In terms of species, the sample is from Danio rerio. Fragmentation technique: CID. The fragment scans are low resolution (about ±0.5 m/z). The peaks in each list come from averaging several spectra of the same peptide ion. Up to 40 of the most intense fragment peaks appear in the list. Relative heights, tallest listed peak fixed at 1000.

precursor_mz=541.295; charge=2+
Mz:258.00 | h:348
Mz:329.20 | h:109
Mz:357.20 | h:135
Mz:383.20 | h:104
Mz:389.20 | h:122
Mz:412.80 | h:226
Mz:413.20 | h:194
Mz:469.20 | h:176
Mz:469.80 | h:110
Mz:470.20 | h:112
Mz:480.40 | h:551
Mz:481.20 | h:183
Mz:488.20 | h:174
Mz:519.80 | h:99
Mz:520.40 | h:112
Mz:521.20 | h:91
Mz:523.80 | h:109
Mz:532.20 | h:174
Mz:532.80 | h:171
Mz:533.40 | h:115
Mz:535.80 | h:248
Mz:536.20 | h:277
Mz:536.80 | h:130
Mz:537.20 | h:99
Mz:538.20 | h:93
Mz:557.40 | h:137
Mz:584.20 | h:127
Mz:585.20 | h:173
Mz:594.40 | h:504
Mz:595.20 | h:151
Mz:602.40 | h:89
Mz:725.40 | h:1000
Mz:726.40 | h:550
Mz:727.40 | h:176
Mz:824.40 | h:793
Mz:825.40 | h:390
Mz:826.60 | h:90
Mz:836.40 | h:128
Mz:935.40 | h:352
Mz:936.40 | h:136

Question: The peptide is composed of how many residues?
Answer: A total of 10 residues.

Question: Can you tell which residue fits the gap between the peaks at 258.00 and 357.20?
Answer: Measured gap 99.20 versus residue mass 99.07: a match to valine (V).

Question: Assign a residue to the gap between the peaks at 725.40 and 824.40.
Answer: The observed gap, 99.00, agrees with the residue mass of valine (V), 99.07.

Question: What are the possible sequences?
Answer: SGIVMNPHVK (confidence 0.99)

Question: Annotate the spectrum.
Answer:
* 383.20 = y3
* 480.40 = y4
* 594.40 = y5
* 725.40 = y6
* 824.40 = y7
* 412.80 = y7(2+)
* 258.00 = b3
* 357.20 = b4
* 488.20 = b5
* 602.40 = b6
* 836.40 = b8
* 935.40 = b9
* 584.20 = b6-H2O
* 585.20 = b6-NH3
* 329.20 = a4
* 532.20 = p-H2O(2+)
* 481.20 = y4 13C
* 726.40 = y6 13C
* 825.40 = y7 13C
* 936.40 = b9 13C

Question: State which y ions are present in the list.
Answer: y3, y4, y5, y6 and y7.

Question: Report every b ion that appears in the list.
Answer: b3, b4, b5, b6, b8 and b9.

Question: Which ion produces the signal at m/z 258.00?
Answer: The annotation at m/z 258.00 is b3, which stands for the first 3 residues (SGI), charge 1+.

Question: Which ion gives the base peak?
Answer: The signal at m/z 725.40 corresponds to y6, namely the last 6 residues (MNPHVK), charge 1+.